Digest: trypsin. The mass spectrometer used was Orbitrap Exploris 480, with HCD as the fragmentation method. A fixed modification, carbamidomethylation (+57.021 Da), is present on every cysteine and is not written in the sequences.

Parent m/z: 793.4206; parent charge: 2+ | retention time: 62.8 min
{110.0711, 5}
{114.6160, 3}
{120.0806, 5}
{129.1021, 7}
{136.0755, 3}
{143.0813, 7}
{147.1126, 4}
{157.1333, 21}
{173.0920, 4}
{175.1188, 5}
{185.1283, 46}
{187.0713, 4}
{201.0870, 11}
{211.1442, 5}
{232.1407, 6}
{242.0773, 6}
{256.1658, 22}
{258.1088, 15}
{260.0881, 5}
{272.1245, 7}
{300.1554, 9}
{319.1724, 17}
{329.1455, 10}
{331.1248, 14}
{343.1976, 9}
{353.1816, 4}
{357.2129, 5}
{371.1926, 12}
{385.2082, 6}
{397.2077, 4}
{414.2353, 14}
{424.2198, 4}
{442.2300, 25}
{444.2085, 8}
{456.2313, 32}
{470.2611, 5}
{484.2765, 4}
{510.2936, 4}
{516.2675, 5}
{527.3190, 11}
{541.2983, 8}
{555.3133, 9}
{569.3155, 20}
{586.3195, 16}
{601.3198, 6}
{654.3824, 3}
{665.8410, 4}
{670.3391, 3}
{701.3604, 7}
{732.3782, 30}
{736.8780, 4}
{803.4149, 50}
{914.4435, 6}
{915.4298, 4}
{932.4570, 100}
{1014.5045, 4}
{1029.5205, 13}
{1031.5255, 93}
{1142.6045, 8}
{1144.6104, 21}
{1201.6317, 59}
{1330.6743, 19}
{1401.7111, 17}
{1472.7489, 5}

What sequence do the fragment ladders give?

The 2+ precursor ion, m/z 793.4206, has neutral mass 1584.827 Da.

y series read C-terminus first; origin at water plus a proton (19.018):
y1 175.1188: +156.1010 = R
y2 232.1407: +57.0219 = G
y3 319.1724: +87.0317 = S
y4 456.2313: +137.0589 = H
y5 569.3155: +113.0842 = L/I
y6 732.3782: +163.0627 = Y
y7 803.4149: +71.0367 = A
y8 932.4570: +129.0421 = E
y9 1031.5255: +99.0685 = V
y10 1144.6104: +113.0849 = L/I
y11 1201.6317: +57.0213 = G
y12 1330.6743: +129.0426 = E
y13 1401.7111: +71.0368 = A
y14 1472.7489: +71.0378 = A
Difference between MH+ and the last y ion: 113.09 = L/I

b ladder as read from the N-terminus, with a proton (1.007) as the base:
b2 185.1283: +184.1210 = perhaps A + L/I (order unknown)
b3 256.1658: +71.0375 = A
b4 385.2082: +129.0424 = E
b5 442.2300: +57.0218 = G
b6 555.3133: +113.0833 = L/I
b7 654.3824: +99.0691 = V

IAAEGLVEAYIHSGR, calculated mass 1584.826 Da, is the peptide that was matched. The mass differences alone cannot distinguish L from I.

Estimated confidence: 99%
Peaks accounted for:
- 175.12: y1
- 232.14: y2
- 319.17: y3
- 456.23: y4
- 569.32: y5
- 732.38: y6
- 803.41: y7
- 932.46: y8
- 1031.53: y9
- 516.27: y9++
- 1144.61: y10
- 1201.63: y11
- 601.32: y11++
- 1330.67: y12
- 665.84: y12++
- 1401.71: y13
- 701.36: y13++
- 1472.75: y14
- 736.88: y14++
- 185.13: b2
- 256.17: b3
- 385.21: b4
- 442.23: b5
- 555.31: b6
- 654.38: b7
- 914.44: y8-H2O
- 915.43: y8-NH3
- 1014.50: y9-NH3
- 424.22: b5-H2O
- 157.13: a2
- 357.21: a4
- 414.24: a5
- 527.32: a6
- 143.08: AA internal
- 173.09: AE-CO internal
- 187.07: EG internal
- 201.09: AE internal
- 258.11: AEG internal
- 272.12: AAE internal
- 300.16: EGL internal
- 329.15: AAEG internal
- 371.19: AEGL internal
- 110.07: imm H
- 136.08: imm Y